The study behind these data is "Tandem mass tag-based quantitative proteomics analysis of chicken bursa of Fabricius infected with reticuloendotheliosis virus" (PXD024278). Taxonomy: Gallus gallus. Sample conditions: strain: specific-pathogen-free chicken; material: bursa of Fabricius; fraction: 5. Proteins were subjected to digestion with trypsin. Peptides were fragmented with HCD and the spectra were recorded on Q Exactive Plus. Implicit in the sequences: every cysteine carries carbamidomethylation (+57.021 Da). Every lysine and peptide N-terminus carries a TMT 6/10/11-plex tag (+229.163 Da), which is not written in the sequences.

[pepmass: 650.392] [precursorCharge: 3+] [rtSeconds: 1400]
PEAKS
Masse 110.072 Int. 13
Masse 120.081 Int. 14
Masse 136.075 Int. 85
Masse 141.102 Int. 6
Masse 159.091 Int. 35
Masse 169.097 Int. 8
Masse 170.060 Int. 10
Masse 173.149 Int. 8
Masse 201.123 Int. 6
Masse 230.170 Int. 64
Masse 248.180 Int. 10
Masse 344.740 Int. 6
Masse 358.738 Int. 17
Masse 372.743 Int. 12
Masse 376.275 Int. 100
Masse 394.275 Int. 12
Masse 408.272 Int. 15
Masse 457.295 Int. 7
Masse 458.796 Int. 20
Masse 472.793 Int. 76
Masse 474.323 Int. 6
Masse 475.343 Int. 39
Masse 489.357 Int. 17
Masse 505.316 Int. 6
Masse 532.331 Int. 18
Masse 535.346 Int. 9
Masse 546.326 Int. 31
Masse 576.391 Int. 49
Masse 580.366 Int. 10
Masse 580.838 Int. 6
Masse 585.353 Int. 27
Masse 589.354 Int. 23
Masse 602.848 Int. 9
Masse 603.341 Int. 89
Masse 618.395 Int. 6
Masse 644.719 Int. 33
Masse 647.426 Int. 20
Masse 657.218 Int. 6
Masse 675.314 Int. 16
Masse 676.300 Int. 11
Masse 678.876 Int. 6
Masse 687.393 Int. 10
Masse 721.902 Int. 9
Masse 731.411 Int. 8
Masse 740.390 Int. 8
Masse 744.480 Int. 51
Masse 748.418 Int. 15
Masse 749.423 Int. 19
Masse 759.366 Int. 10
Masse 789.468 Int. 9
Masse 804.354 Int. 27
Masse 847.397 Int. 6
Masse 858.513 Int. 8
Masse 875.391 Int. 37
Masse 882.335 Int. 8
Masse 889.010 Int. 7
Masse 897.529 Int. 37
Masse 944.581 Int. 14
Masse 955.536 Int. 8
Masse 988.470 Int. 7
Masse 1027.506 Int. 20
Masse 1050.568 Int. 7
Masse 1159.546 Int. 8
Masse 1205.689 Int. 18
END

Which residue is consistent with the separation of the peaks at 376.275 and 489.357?
Between the peaks lies a gap of 113.082, matching leucine or isoleucine (L/I), for which the residue mass is 113.084.

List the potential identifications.
KEVEFNPASIK - 0.99

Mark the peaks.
{"imm. F": 120.081, "PA-CO internal": 141.102, "PA internal": 169.097, "SI internal": 201.123, "cleaved tag": 230.170, "b2++": 358.738, "y5++": 372.743, "y1+": 376.275, "b3++": 408.272, "b4++": 472.793, "y2+": 489.357, "b5++": 546.326, "y3+": 576.391, "precursor-NH3+++": 644.719, "y4+": 647.426, "b8-NH3++": 678.876, "b8++": 687.393, "b9-H2O++": 721.902, "y5+": 744.480, "b4+": 944.581, "b6+": 1205.689}

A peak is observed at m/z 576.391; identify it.
The signal at m/z 576.391 corresponds to y3+, namely the last 3 residues (SIK), charge 1+.

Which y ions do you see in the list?
y1, y2, y3, y4 and y5.